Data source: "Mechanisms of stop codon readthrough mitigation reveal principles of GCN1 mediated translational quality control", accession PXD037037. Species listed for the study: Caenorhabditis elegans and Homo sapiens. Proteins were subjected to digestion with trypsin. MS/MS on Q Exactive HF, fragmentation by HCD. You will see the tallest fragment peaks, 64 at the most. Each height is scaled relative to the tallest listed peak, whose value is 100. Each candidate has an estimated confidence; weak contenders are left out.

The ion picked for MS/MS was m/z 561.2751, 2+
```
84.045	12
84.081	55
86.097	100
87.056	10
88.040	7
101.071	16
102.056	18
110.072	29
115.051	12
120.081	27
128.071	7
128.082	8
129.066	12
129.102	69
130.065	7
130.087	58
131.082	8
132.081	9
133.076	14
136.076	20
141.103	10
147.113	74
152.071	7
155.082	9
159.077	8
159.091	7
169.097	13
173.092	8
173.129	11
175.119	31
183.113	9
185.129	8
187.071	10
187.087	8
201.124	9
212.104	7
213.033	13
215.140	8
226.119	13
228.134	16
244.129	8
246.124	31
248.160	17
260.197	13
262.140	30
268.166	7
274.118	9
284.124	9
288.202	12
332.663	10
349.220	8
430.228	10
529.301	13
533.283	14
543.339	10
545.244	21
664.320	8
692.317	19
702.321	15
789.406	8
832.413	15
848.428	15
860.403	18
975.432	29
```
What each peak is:
147.113  y1 +K
262.140  y2 +D
430.228  y4 +PA
848.428  y7 +DRF
274.118  b2 +SW
545.244  b4 +DR
692.317  b5 +F
860.403  b7 +PA
975.432  b8 +D
129.102  y1-H2O
130.087  y1-NH3
244.129  y2-H2O
246.124  a2
664.320  a5
832.413  a7
284.124  internal PAD
84.081  K-NH3 immonium
88.040  D immonium
120.081  F immonium
159.091  W immonium
Best match: SWDRFPADK - firm, 99%
Theoretical neutral mass: 1120.5302 Da
Bond coverage: 5 of 8
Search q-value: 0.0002
Measured neutral mass: 1120.536 Da
Residues whose order the peaks leave open: S1-W2, D3-R4, P6-A7